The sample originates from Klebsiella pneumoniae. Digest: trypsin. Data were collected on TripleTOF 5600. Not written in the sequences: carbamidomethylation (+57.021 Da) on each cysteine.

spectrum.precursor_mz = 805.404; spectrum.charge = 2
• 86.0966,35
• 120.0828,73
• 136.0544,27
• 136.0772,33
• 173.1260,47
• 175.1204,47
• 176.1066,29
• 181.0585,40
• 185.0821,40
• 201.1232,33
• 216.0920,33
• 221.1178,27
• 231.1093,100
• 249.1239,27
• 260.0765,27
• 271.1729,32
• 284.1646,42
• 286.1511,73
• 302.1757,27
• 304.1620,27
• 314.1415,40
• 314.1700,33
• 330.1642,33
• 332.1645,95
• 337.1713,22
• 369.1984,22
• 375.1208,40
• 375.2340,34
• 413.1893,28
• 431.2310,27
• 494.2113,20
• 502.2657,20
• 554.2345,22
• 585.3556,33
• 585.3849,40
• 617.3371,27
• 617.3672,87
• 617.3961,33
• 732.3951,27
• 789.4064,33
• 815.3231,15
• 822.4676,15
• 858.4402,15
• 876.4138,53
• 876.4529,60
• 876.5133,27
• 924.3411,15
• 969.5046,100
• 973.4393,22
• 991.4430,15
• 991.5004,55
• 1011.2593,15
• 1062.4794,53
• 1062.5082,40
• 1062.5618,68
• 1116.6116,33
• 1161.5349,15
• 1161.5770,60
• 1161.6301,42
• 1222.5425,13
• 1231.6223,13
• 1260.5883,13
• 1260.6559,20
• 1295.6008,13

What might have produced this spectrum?
- FTTVVADSGDIESIR (confident, 99%)

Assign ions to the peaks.
L/I immonium (86.0966) | F immonium (120.0828) | y(1) (175.1204) | b(2)-18 (231.1093) | b(2) (249.1239) | y(2)-17 (271.1729) | b(3)-18 (332.1645) | y(3) (375.2340) | b(4)-18 (431.2310) | y(5) (617.3672) | y(6) (732.3951) | y(7) (789.4064) | y(8)-18 (858.4402) | y(8) (876.4529) | y(10) (1062.5082) | y(11) (1161.5770) | y(12) (1260.6559)

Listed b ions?
b2.

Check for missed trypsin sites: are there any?
Zero missed sites.